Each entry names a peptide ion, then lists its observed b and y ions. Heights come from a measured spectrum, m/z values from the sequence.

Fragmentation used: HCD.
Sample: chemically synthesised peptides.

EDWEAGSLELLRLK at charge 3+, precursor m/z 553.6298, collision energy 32
147.113 65 y1
245.077 80 b2
260.197 61 y2
321.737 34 y5^2
386.258 43 y6^2
416.298 164 y3
431.156 51 b3
442.800 103 y7^2
486.316 111 y8^2
514.827 548 y9^2
529.382 291 y4
550.345 999 y10^2
560.199 10 b4
614.867 600 y11^2
642.466 392 y5
707.906 189 y12^2
765.420 68 y13^2
771.509 472 y6
884.593 140 y7
971.625 76 y8
1028.646 170 y9
1099.683 138 y10
1228.726 28 y11

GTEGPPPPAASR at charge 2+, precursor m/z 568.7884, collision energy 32
159.076 111 b2
175.119 16 y1
262.151 29 y2
288.119 28 b3
299.669 201 y6^2
333.188 17 y3
345.140 60 b4
348.195 360 y7^2
396.722 911 y8^2
404.225 18 y4
425.233 28 y9^2
442.193 21 b5
501.278 139 y5
539.246 15 b6
598.331 549 y6
695.383 999 y7
792.436 577 y8
849.458 412 y9
978.500 64 y10

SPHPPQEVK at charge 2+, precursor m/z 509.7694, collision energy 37
147.113 169 y1
185.092 59 b2
246.181 162 y2
300.671 13 y5^2
322.151 183 b3
322.661 26 b6^2
349.198 152 y6^2
375.224 28 y3
387.182 13 b7^2
417.727 128 y7^2
419.204 18 b4
466.253 6 y8^2
503.282 34 y4
516.257 9 b5
600.335 319 y5
644.315 32 b6
697.388 999 y6
773.358 63 b7
834.447 50 y7
872.426 10 b8

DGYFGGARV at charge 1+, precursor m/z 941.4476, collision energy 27
336.119 24 b3
459.267 23 y5
668.267 20 b7
824.369 59 b8
826.421 999 y8

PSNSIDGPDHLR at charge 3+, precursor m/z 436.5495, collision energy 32
175.119 340 y1
185.092 245 b2
213.135 111 y3^2
288.203 220 y2
299.135 127 b3
319.174 331 y5^2
347.685 887 y6^2
386.167 357 b4
405.199 180 y7^2
425.262 659 y3
461.741 83 y8^2
505.257 148 y9^2
540.289 307 y4
562.278 102 y10^2
605.794 118 y11^2
637.342 328 y5
694.363 973 y6
809.390 999 y7
922.474 163 y8
1009.506 182 y9